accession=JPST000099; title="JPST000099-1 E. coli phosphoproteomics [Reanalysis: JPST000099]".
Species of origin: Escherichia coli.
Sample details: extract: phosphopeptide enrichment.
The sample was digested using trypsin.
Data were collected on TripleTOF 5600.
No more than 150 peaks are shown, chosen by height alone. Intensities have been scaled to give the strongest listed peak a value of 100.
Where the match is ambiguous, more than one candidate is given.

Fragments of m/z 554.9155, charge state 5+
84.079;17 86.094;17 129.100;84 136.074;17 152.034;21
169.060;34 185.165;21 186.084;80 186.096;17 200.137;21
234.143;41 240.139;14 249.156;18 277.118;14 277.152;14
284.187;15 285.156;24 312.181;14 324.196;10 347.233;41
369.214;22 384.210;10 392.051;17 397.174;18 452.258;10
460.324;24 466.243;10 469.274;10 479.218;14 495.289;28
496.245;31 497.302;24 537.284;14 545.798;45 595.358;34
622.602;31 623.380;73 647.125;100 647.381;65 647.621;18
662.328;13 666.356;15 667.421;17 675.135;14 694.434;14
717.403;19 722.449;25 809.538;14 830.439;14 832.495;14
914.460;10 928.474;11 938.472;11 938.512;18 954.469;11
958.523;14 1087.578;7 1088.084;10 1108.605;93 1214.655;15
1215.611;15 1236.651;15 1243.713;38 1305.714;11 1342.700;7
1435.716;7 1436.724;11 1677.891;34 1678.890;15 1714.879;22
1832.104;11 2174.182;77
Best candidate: GQVLAKPGTIKPHTKFESEVYILSK
Confidence: 0.99
Elemental formula: C128H208N32O36; Matched intensity: 37%; Cleavages seen: 12 of 24; Observed mass: 2769.541 Da; Residues whose order the peaks leave open: G1-Q2, L4-A5, G8-K11, P12-T14, K15-E17, S18-E19, Y21-I22, S24-K25
Fragment assignments: immonium L/I 86.094, immonium Y 136.074, b2-NH3 169.060, b2 186.084, y2 234.143, b3 285.156, y3 347.233, int(PGTI) 369.214, b5-NH3 452.258, b5 469.274, int(SEVY) 479.218, y5 623.380, b7 694.434, y6 722.449, y14-H2O 2+ 830.439, y8 938.512, y19 2+ 1087.578, y19 2+ isotope 1088.084, y22 2+ 1243.713, y11 1342.700, y14 1677.891, y14 isotope 1678.890, y19 2174.182